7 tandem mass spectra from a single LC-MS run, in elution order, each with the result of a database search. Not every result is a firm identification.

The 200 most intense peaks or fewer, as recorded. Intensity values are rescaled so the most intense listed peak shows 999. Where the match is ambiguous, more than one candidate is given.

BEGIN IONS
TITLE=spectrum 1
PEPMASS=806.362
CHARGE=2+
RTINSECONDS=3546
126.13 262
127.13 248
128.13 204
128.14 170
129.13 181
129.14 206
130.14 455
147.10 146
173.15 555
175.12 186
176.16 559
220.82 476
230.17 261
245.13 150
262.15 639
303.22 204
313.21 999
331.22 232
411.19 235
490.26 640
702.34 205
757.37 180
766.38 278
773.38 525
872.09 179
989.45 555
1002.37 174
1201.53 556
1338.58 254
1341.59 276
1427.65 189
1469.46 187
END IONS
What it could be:
1. [+229.1629]-T[+79.9663]PDSEAPDVESR, 99%
Modified residues: a TMT 6/10/11-plex tag on the N-terminus and phosphorylation on T1
Intensity explained: 55%
From protein: Protein phosphatase 1 regulatory subunit 21 (Ppp1r21, Q3TDD9)
Residues: 652-663
Assignments: y1 at 175.12; y2 at 262.15; y4 at 490.26; y6 at 702.34; y7 at 773.38; y9 at 989.45; y11 at 1201.53; b1 at 411.19; y2-17 at 245.13; precursor-98^2 at 757.37; intact tag at 230.17; reporter at 126.13; reporter at 127.13; reporter at 128.13; reporter at 128.14; reporter at 129.13; reporter at 129.14; reporter at 130.14

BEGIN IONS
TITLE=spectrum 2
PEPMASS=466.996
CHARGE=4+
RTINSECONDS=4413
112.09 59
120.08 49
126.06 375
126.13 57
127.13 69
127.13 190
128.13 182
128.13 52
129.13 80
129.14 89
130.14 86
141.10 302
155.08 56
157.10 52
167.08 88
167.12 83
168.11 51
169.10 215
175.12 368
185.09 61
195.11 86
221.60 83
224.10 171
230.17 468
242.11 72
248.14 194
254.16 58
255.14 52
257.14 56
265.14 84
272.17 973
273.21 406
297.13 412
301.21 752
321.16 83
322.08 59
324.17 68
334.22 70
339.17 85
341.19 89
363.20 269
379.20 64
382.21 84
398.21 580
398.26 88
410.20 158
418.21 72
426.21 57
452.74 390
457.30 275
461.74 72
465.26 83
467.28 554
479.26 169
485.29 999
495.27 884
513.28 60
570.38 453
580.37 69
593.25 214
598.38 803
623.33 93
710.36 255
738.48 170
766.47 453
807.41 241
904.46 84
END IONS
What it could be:
1. [+229.1629]-APSLPAPPPSGAPGS[+79.9663]PR, 99%
Modified residues: a TMT 6/10/11-plex tag on the N-terminus and phosphorylation on S15
Intensity explained: 86%
From protein: Ankyrin repeat domain 34A (Ankrd34a, B2RW11)
Residues: 446-462
Assignments: y1 at 175.12; y2 at 272.17; y5 at 593.25; y5^2 at 297.13; b1 at 301.21; b2 at 398.26; b3 at 485.29; b4 at 598.38; b6 at 766.47; y2-18 at 254.16; y2-17 at 255.14; y3-98 at 341.19; y4-98 at 398.21; y5-98 at 495.27; y5-98^2 at 248.14; y7-98 at 623.33; y8-98 at 710.36; y9-98 at 807.41; y10-98 at 904.46; y10-98^2 at 452.74; b4-18 at 580.37; a1 at 273.21; a3 at 457.30; a4 at 570.38; a6 at 738.48; int(PA-28) at 141.10; int(PG) at 155.08; int(PS-28) at 157.10; int(PS-18) at 167.08; int(PP-28) at 167.12; int(PA) at 169.10; int(PS) at 185.09; int(PP) at 195.11; int(PSG-18) at 224.10; int(PSG) at 242.11; int(PGS[+79.9663]) at 322.08; int(PPSG) at 339.17; int(PAPP) at 363.20; int(PPPS) at 379.20; int(PPSGA) at 410.20; imm. R-17 at 112.09; intact tag at 230.17; reporter at 126.13; reporter at 127.13; reporter at 127.13; reporter at 128.13; reporter at 128.13; reporter at 129.13; reporter at 129.14; reporter at 130.14

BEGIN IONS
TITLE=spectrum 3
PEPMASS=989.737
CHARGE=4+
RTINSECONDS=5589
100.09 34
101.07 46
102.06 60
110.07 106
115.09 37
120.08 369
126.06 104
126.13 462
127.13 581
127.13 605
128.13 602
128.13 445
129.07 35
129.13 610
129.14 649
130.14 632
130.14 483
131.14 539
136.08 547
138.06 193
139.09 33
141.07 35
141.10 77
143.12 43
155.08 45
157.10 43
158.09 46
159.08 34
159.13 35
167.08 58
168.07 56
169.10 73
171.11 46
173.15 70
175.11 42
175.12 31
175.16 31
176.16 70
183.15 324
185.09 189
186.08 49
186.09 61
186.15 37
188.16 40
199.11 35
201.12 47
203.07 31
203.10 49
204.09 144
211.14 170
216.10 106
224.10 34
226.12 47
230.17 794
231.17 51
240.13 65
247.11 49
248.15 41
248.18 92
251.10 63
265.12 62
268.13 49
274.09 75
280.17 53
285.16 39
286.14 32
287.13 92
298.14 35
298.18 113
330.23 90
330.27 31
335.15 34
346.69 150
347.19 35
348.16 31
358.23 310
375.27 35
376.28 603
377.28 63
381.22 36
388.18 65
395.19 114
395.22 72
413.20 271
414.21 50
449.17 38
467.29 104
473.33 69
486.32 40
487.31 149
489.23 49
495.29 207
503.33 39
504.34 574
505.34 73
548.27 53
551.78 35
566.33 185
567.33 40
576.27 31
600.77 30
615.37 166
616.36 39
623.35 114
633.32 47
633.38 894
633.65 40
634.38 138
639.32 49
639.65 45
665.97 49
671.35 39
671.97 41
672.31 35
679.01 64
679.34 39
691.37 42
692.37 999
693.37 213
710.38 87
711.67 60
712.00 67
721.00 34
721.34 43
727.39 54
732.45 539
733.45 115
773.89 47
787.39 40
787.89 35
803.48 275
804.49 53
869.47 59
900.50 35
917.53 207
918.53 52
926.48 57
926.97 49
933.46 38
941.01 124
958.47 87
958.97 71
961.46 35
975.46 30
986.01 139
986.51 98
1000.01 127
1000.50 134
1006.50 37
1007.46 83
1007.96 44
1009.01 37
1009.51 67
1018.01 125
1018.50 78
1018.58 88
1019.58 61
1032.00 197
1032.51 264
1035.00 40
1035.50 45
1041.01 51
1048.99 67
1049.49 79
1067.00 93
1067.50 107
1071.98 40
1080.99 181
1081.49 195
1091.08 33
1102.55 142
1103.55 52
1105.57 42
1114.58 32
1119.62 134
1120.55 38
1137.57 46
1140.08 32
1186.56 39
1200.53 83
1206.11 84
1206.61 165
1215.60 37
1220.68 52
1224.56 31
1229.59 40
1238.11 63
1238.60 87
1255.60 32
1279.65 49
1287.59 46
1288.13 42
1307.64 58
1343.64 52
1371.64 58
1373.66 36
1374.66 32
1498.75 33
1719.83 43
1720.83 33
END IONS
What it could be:
1. [+229.1629]-QHAGS[+79.9663]PPTDM[+15.9949]RPAPTSGFPISDYTTTNAVEQK[+229.1629], 98%
Modified residues: a TMT 6/10/11-plex tag on the N-terminus, phosphorylation on S5, oxidation on M10 and a TMT 6/10/11-plex tag on K32
Intensity explained: 76%
From protein: Multiple PDZ domain protein (Mpdz, Q8VBX6)
Residues: 904-935
Assignments: y1 at 376.28; y2 at 504.34; y3 at 633.38; y4 at 732.45; y5 at 803.48; y6 at 917.53; y7 at 1018.58; y8 at 1119.62; y9 at 1220.68; y10^2 at 692.37; b1 at 358.23; b2 at 495.29; b2^2 at 248.15; b3 at 566.33; b4 at 623.35; b9 at 1200.53; b9^2 at 600.77; b17^2 at 1007.46; b17^3 at 671.97; b18^2 at 1080.99; b18^3 at 721.00; y2-18 at 486.32; y2-17 at 487.31; y3-18 at 615.37; y3-17 at 616.36; y6-17 at 900.50; b5-98^2 at 346.69; b6-98^2 at 395.22; b9-98 at 1102.55; b9-98^2 at 551.78; b13-98^2 at 787.39; b17-98^2 at 958.47; b18-98^2 at 1032.00; b18-18^2 at 1071.98; b22-98^2 at 1238.11; a1 at 330.23; a2 at 467.29; int(AG) at 129.07; int(PA-28) at 141.10; int(AV-28) at 143.12; int(NA-28) at 158.09; int(PA) at 169.10; int(AV) at 171.11; int(TT-28) at 175.11; int(PI-28) at 183.15; int(TT-18) at 185.09; int(NA) at 186.09; int(PT) at 199.11; int(IS) at 201.12; int(SD) at 203.07; int(TT) at 203.10; int(PI) at 211.14; int(TN) at 216.10; int(YT-18) at 247.11; int(YT) at 265.12; int(PTS-18) at 268.13; int(PIS-18) at 280.17; int(NAV) at 285.16; int(PTS) at 286.14; int(TNA) at 287.13; int(PIS) at 298.18; int(TTNA) at 388.18; int(PISD) at 413.20; int(PISDY) at 576.27; imm. Q at 101.07; imm. E at 102.06; imm. H at 110.07; imm. F at 120.08; imm. Y at 136.08; intact tag at 230.17; reporter at 126.13; reporter at 127.13; reporter at 127.13; reporter at 128.13; reporter at 128.13; reporter at 129.13; reporter at 129.14; reporter at 130.14; reporter at 130.14; reporter at 131.14; intact tag+i at 231.17; b5-98^2+i at 347.19; y1+i at 377.28; int(PISD)+i at 414.21; y2+i at 505.34; b3+i at 567.33; y3+i at 634.38; b17^3+i at 672.31; b18^3+i at 721.34; y4+i at 733.45; b13-98^2+i at 787.89; y5+i at 804.49; y6+i at 918.53; b17-98^2+i at 958.97; b17^2+i at 1007.96; y7+i at 1019.58; b18-98^2+i at 1032.51; b18^2+i at 1081.49; b9-98+i at 1103.55; b22-98^2+i at 1238.60

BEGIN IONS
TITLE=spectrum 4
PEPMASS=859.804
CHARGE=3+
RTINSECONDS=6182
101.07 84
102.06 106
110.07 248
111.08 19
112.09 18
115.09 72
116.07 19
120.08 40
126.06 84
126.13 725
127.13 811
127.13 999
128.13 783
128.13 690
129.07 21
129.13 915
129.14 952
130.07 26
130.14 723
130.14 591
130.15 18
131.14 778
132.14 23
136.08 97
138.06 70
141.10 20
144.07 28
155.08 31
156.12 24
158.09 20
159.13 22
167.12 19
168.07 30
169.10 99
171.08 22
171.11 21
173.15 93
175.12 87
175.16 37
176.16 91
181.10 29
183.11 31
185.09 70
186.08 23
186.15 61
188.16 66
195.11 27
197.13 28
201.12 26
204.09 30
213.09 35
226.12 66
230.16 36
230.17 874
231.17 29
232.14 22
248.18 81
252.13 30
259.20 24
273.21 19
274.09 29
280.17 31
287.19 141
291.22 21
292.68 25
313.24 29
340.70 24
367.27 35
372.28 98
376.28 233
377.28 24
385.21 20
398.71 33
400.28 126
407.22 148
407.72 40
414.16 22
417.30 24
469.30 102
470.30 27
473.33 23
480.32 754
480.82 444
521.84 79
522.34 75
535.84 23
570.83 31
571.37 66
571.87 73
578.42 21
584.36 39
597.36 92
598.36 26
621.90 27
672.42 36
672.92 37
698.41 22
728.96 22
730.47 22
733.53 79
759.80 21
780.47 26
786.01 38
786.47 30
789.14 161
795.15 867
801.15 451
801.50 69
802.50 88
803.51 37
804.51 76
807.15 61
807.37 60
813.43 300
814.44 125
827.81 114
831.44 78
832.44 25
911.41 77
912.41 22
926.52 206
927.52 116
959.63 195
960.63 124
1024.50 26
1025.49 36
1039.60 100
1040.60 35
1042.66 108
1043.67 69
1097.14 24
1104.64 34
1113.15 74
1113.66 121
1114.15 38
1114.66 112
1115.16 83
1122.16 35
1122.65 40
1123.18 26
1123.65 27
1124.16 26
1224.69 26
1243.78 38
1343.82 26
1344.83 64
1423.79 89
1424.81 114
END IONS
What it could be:
1. [+229.1629]-GIS[+79.9663]QTNLITTVT[+79.9663]PEK[+229.1629]K[+229.1629], 70%
2. [+229.1629]-GISQT[+79.9663]NLITTVT[+79.9663]PEK[+229.1629]K[+229.1629], 25%
Assignments under the best match: y1 at 376.28; y2 at 733.53; y2^2 at 367.27; y4 at 959.63; y4^2 at 480.32; y5^2 at 570.83; b1 at 287.19; b2 at 400.28; y5-98 at 1042.66; y5-98^2 at 521.84; y6-98^2 at 571.37; y7-98^2 at 621.90; y8-98 at 1343.82; y8-18 at 1423.79; y8-98^2 at 672.42; y9-98^2 at 728.96; b3-98 at 469.30; b4-98 at 597.36; b5-98 at 698.41; a1 at 259.20; a2 at 372.28; int(PEK[+229.1629]) at 584.36; imm. Q at 101.07; imm. E at 102.06; intact tag at 230.17; reporter at 126.13; reporter at 127.13; reporter at 127.13; reporter at 128.13; reporter at 128.13; reporter at 129.13; reporter at 129.14; reporter at 130.14; reporter at 130.14; reporter at 130.15; reporter at 131.14; reporter+i at 132.14; intact tag+i at 231.17; y1+i at 377.28; b3-98+i at 470.30; y4^2+i at 480.82; y5-98^2+i at 522.34; y6-98^2+i at 571.87; b4-98+i at 598.36; y8-98^2+i at 672.92; y4+i at 960.63; y5-98+i at 1043.67

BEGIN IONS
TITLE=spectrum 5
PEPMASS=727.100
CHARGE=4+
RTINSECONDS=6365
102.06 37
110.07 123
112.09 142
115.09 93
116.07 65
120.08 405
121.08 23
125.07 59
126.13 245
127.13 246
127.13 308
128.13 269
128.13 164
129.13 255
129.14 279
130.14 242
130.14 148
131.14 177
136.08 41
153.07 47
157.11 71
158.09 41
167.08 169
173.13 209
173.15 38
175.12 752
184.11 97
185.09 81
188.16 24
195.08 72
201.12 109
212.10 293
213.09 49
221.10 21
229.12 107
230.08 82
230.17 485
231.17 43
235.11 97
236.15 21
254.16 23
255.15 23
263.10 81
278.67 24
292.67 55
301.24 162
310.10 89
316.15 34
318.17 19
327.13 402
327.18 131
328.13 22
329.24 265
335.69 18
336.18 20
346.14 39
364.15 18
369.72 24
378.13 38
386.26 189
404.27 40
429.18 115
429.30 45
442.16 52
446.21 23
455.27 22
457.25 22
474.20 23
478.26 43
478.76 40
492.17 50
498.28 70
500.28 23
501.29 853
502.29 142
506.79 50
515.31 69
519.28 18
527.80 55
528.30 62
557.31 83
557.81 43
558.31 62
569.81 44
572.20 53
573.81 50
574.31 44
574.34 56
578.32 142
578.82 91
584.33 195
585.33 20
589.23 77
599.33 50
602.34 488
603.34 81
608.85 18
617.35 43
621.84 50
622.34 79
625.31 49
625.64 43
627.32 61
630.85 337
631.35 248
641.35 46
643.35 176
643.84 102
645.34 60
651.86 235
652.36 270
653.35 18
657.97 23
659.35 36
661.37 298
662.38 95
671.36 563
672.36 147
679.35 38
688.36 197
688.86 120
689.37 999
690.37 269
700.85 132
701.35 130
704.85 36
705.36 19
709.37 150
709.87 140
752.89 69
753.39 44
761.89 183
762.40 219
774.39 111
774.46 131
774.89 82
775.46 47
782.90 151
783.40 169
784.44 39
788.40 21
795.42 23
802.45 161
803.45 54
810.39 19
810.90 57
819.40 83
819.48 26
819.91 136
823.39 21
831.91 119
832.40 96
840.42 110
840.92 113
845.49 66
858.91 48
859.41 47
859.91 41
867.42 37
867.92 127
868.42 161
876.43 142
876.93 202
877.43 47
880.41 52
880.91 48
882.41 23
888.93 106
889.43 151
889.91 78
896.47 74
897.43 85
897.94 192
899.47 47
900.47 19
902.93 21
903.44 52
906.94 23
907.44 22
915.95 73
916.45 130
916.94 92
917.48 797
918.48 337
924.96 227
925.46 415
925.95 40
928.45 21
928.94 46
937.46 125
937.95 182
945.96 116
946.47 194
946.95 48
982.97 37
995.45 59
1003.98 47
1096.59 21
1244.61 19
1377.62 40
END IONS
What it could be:
1. [+229.1629]-VGDTSLDPNDFDFTVTGRGS[+79.9663]PSRR, 98%
Modified residues: a TMT 6/10/11-plex tag on the N-terminus and phosphorylation on S20
Intensity explained: 65%
From protein: Methyl-CpG-binding protein 2 (Mecp2, Q9Z2D6)
Residues: 145-168
Assignments: y1 at 175.12; y4 at 515.31; y11^2 at 627.32; b1 at 329.24; b2 at 386.26; b3 at 501.29; b4 at 602.34; b5 at 689.37; b6 at 802.45; b7 at 917.48; y1-18 at 157.11; y1-17 at 158.09; y4-17 at 498.28; y5-98^2 at 292.67; y6-98 at 641.35; y9-98^2 at 478.26; y10-98^2 at 527.80; y11-98^2 at 578.32; y12-98^2 at 651.86; y13-98^2 at 709.37; y14-98^2 at 782.90; y15-98^2 at 840.42; y16-98^2 at 897.43; y17-98^2 at 945.96; b4-18 at 584.33; b5-18 at 671.36; b6-18 at 784.44; b7-18 at 899.47; a1 at 301.24; a4 at 574.34; a5 at 661.37; a6 at 774.46; int(PS-18) at 167.08; int(SL-28) at 173.13; int(PN-28) at 184.11; int(PS) at 185.09; int(SL) at 201.12; int(PN) at 212.10; int(DP) at 213.09; int(LD) at 229.12; int(ND) at 230.08; int(DF-28) at 235.11; int(DF) at 263.10; int(SLD) at 316.15; int(DPN) at 327.13; int(DFT-18) at 346.14; int(DFT) at 364.15; int(DFD) at 378.13; int(DPND) at 442.16; int(PNDF) at 474.20; int(NDFD) at 492.17; int(PNDFD) at 589.23; imm. R-17 at 112.09; imm. F at 120.08; intact tag at 230.17; reporter at 126.13; reporter at 127.13; reporter at 127.13; reporter at 128.13; reporter at 128.13; reporter at 129.13; reporter at 129.14; reporter at 130.14; reporter at 130.14; reporter at 131.14; imm. F+i at 121.08; intact tag+i at 231.17; int(DPN)+i at 328.13; y9-98^2+i at 478.76; b3+i at 502.29; y10-98^2+i at 528.30; y11-98^2+i at 578.82; b4-18+i at 585.33; b4+i at 603.34; y12-98^2+i at 652.36; a5+i at 662.38; b5-18+i at 672.36; b5+i at 690.37; y13-98^2+i at 709.87; a6+i at 775.46; y14-98^2+i at 783.40; b6+i at 803.45; y15-98^2+i at 840.92; b7-18+i at 900.47; b7+i at 918.48; y17-98^2+i at 946.47

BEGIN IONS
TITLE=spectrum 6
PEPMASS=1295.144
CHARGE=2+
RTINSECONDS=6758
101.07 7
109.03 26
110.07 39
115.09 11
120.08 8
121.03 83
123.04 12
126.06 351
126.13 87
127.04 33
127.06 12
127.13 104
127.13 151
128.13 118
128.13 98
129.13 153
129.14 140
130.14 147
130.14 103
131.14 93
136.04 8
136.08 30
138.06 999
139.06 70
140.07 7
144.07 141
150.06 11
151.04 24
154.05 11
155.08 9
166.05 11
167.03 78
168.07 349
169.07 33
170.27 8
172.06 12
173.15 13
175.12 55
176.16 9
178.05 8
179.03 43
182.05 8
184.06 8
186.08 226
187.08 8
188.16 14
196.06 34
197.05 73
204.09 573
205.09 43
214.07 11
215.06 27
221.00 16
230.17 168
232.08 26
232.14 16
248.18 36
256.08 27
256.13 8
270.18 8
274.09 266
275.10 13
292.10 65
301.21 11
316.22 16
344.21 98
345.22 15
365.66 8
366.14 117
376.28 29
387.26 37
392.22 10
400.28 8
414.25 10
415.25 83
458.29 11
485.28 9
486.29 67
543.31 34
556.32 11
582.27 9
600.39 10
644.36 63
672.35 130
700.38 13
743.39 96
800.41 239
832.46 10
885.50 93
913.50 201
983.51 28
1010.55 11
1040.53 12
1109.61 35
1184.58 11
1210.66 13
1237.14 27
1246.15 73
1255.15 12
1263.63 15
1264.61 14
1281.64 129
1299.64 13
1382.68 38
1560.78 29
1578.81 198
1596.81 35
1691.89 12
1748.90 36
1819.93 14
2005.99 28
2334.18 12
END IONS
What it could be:
1. [+229.1629]-NAAGEAGLPVTPGSGPWGSAAS[+79.9663]LGR, 80%
2. [+229.1629]-NAAGEAGLPVTPGSGPWGS[+79.9663]AASLGR, 15%
From protein: Proline-rich transmembrane protein 3 (Prrt3, Q6PE13)
Residues: 747-771
Assignments under the best match: y1 at 175.12; y2 at 232.14; y3 at 345.22; b1 at 344.21; b2 at 415.25; b3 at 486.29; b4 at 543.31; b5 at 672.35; b6 at 743.39; b7 at 800.41; b8 at 913.50; b9 at 1010.55; b10 at 1109.61; b11 at 1210.66; y4-98 at 414.25; y5-98 at 485.28; y6-98 at 556.32; y8-98 at 700.38; y10-98 at 983.51; y11-98 at 1040.53; y13-98 at 1184.58; y14-98 at 1281.64; y15-98 at 1382.68; y17-98 at 1578.81; y18-98 at 1691.89; y19-98 at 1748.90; y20-98 at 1819.93; a1 at 316.22; a2 at 387.26; a3 at 458.29; a5 at 644.36; a8 at 885.50; precursor-98^2 at 1246.15; int(TPG) at 256.13; int(PGSGPW) at 582.27; intact tag at 230.17; reporter at 126.13; reporter at 127.13; reporter at 127.13; reporter at 128.13; reporter at 128.13; reporter at 129.13; reporter at 129.14; reporter at 130.14; reporter at 130.14; reporter at 131.14

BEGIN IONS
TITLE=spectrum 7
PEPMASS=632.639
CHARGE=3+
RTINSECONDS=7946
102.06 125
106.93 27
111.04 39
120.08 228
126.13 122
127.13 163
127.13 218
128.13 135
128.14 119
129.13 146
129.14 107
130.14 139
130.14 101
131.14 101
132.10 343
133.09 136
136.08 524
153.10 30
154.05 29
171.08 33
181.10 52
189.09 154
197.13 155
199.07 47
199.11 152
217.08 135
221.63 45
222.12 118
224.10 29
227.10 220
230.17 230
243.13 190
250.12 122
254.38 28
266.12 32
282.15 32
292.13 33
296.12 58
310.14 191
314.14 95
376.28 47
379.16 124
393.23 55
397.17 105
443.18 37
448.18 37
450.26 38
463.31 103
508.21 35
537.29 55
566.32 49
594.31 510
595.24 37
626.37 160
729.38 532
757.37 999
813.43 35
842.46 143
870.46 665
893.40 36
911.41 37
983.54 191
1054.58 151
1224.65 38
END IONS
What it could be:
1. [+229.1629]-YGSGYLLAST[+79.9663]PESEL, 65%
2. [+229.1629]-YGSGYLLASTPES[+79.9663]EL, 20%
3. [+229.1629]-YGSGYLLAS[+79.9663]TPESEL, 10%
From protein: Sodium-dependent neutral amino acid transporter SLC6A17 (Slc6a17, Q8BJI1)
Residues: 713-727
Assignments under the best match: y1 at 132.10; b1 at 393.23; b2 at 450.26; b3 at 537.29; b4 at 594.31; b5 at 757.37; b6 at 870.46; b7 at 983.54; b8 at 1054.58; y2-18 at 243.13; b10-98 at 1224.65; a4 at 566.32; a5 at 729.38; a6 at 842.46; int(ES-28) at 189.09; int(ES-18) at 199.07; int(PE-28) at 199.11; int(ES) at 217.08; int(PE) at 227.10; int(PES-18) at 296.12; int(PES) at 314.14; int(PESE) at 443.18; imm. E at 102.06; imm. Y at 136.08; intact tag at 230.17; reporter at 126.13; reporter at 127.13; reporter at 127.13; reporter at 128.13; reporter at 128.14; reporter at 129.13; reporter at 129.14; reporter at 130.14; reporter at 130.14; reporter at 131.14

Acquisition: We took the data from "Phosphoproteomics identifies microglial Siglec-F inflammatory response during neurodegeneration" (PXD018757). The biological source of the sample is Mus musculus. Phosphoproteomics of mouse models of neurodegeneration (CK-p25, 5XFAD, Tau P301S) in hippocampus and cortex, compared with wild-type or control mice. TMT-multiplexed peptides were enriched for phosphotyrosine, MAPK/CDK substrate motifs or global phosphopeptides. Sample details: method: TMT labelled, phosphopeptide enrichment, LC-MS/MS. Digestion enzyme: trypsin. How were the ions fragmented? By HCD.